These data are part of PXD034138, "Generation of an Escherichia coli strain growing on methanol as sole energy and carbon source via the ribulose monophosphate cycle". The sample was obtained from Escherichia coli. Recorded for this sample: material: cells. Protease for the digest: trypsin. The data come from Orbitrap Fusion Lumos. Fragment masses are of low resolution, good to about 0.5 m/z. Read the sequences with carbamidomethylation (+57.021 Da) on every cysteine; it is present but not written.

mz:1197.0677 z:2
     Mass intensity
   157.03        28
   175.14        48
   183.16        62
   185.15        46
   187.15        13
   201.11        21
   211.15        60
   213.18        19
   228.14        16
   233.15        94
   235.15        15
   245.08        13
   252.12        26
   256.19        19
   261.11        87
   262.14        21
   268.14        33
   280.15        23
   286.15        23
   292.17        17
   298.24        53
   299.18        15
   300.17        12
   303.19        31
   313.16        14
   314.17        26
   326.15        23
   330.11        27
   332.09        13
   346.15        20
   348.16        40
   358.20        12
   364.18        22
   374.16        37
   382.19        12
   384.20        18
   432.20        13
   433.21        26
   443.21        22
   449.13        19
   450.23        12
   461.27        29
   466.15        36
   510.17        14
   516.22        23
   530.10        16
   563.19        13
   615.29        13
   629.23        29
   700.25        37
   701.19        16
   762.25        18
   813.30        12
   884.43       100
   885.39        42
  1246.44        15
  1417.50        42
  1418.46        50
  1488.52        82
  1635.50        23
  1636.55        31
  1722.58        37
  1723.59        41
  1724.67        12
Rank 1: PLSPYLSFAGNCSDAIAYYQR - very strong, 99%
Modifications: only the fixed ones; Elemental formula: C108H157N27O33S; Theoretical neutral mass: 2392.1158 Da; Precursor mass error: +2.1 ppm; Backbone bonds with an ion: 14 of 20; Protein: Protein YjdN (yjdN, P16681); Taxon: Escherichia coli; Stretches of unproven order: P1-L2, P4-L6, G10-N11, C12-D14
Labelled peaks:
y1-H2O	157.03
y1	175.14
a2	183.16
b2	211.15
b3-H2O	280.15
y2-NH3	286.15
b3	298.24
y2	303.19
y3-NH3	449.13
y3	466.15
a5	530.10
y4	629.23
y5	700.25
y5 isotope	701.19
y6	813.30
y7	884.43
y7 isotope	885.39
y10	1246.44
y12	1417.50
y13	1488.52
y14	1635.50
y15	1722.58
y15 isotope	1723.59